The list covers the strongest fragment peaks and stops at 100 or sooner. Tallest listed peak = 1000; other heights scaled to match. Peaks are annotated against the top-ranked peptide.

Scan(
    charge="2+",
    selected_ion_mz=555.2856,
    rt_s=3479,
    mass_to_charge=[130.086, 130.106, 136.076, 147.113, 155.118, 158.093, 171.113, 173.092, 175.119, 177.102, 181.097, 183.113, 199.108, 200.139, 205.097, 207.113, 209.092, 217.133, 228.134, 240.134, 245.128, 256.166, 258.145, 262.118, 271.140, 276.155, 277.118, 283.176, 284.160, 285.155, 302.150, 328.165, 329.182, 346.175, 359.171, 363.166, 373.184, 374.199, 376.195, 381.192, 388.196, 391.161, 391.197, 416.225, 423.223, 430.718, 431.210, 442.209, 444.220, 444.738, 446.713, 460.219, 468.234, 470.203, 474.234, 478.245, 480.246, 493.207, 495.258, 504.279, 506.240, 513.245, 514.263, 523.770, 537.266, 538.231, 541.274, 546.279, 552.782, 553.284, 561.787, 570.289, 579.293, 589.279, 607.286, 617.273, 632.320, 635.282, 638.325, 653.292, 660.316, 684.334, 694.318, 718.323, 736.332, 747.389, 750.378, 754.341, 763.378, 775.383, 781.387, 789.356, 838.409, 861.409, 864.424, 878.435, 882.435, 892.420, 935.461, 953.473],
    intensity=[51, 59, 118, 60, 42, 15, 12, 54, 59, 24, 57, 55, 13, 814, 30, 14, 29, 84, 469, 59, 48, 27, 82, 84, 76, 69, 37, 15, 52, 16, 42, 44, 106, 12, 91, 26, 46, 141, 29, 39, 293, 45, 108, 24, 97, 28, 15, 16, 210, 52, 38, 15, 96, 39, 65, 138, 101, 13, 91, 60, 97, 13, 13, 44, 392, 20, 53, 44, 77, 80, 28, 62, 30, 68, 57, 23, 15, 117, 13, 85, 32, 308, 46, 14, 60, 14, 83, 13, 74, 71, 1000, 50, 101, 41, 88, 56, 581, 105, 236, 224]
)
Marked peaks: [(147.11, "y1"), (276.16, "y2"), (423.22, "y3"), (480.25, "y4"), (537.27, "y5"), (684.33, "y6"), (781.39, "y7"), (391.20, "y7(2+)"), (882.44, "y8"), (953.47, "y9"), (228.13, "b2"), (329.18, "b3"), (130.09, "y1-NH3"), (258.15, "y2-H2O"), (763.38, "y7-H2O"), (864.42, "y8-H2O"), (935.46, "y9-H2O"), (468.23, "y9-H2O(2+)"), (200.14, "a2"), (546.28, "precursor-H2O(2+)"), (171.11, "internal TP-CO"), (173.09, "internal AT"), (177.10, "internal FG-CO"), (181.10, "internal TP-H2O"), (199.11, "internal TP"), (205.10, "internal FG"), (217.13, "internal PF-CO"), (245.13, "internal PF"), (262.12, "internal FGG"), (277.12, "internal FE"), (302.15, "internal PFG"), (328.17, "internal TPF-H2O"), (346.18, "internal TPF"), (359.17, "internal PFGG"), (391.16, "internal GGFE"), (506.24, "internal PFGGF"), (635.28, "internal PFGGFE")]
Best hit: (+57.02)-VATPFGGFEK
Est. probability: 80%
Observed mass: 1108.557 Da

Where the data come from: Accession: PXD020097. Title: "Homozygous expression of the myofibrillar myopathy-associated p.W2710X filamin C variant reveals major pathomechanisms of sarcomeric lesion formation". The biological material was derived from Mus musculus. Experimental condition: material: soleus muscle fiber sarcoplasm, laser-microdissected; extract: tryptic digest. The digest was prepared with trypsin. Spectra were acquired on Q Exactive.